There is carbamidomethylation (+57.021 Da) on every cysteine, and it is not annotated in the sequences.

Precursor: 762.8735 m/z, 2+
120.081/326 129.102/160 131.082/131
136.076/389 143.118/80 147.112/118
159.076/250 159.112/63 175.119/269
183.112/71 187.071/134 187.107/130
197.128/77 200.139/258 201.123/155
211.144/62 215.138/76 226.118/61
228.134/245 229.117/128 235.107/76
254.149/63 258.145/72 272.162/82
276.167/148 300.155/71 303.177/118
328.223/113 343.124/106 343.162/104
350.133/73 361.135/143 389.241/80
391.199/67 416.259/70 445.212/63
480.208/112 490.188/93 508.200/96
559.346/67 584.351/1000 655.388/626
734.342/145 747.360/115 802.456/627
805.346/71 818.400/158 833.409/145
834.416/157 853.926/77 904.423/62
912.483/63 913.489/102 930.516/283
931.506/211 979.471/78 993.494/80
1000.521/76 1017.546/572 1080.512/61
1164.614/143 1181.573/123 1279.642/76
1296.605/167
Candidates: {"SASDFSQFAPALQR": 0.99}
Modifications: none
Chemical formula: C67H101N19O22
Bonds covered: 11 of 13
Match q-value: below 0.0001
Order not fixed by the main ion series: S1-A2, P10-A11
Fragment assignments: 584.351 y5, 802.456 y7, 655.388 y6, 1017.546 y9, 120.081 immonium F, 930.516 y8, 175.119 y1, 159.076 b2, 361.135 b4, 1164.614 y10, 131.082 a2, 303.177 y2, 480.208 a5, 343.124 b4-18, 913.489 y8-17, 508.200 b5, 490.188 b5-18, 1279.642 y11, 235.107 internal-FS, 1000.521 y9-17, 350.133 internal-SDF, 416.259 y3

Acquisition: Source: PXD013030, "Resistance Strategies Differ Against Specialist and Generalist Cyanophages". Conditions of this sample: organism: Synechococcus; treatment: cyanophage infection. Digestion: trypsin. Spectra were recorded on Q Exactive using HCD fragmentation.